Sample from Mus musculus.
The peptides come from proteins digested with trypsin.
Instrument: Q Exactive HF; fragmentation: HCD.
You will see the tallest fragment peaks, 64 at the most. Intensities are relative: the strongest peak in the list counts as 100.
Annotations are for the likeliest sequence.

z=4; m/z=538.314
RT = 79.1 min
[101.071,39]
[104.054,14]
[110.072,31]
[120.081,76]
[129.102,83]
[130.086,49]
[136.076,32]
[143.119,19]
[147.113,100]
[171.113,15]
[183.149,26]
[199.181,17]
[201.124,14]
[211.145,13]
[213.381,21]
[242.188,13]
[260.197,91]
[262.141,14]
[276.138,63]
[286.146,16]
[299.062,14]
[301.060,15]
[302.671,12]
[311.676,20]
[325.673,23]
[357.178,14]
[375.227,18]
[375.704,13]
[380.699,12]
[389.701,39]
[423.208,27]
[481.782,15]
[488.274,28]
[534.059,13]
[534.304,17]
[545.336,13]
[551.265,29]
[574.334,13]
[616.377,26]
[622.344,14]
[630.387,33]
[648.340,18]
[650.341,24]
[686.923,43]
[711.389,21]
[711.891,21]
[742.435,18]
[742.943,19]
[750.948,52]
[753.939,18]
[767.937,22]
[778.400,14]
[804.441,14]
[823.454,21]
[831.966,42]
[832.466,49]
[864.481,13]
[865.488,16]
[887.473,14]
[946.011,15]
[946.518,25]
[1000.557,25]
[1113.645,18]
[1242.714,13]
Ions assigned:
immonium Q: 101.07
immonium H: 110.07
immonium F: 120.08
y1-H2O: 129.10
y1-NH3: 130.09
internal LG-CO: 143.12
y1: 147.11
internal LG: 171.11
y2-H2O: 242.19
y2: 260.20
b4++: 276.14
b2: 286.15
b5++: 325.67
internal AGID: 357.18
y3: 375.23
b6-H2O++: 380.70
b6++: 389.70
b3: 423.21
p-NH3++++: 534.06
y5: 545.34
b4: 551.27
y6: 616.38
a5: 622.34
y12++: 630.39
b5: 650.34
y13++: 686.92
b12++: 711.39
b12++ isotope: 711.89
y14-NH3++: 742.44
y14-NH3++ isotope: 742.94
y14++: 750.95
b13++: 767.94
b6: 778.40
b15-NH3++: 823.45
b15++: 831.97
b15++ isotope: 832.47
b17++: 946.01
b17++ isotope: 946.52
y12-NH3: 1242.71
Sequence: ERHQVQLLGRGFIAGIDLK
Conf.: secure
Competing matches: nothing close
Share of listed intensity explained: 74%; Bonds covered: 13 of 18; Protein: Probable ATP-dependent RNA helicase DDX23 (Ddx23, D3Z0M9); Residues the ladder does not order: E1-R2, L8-F12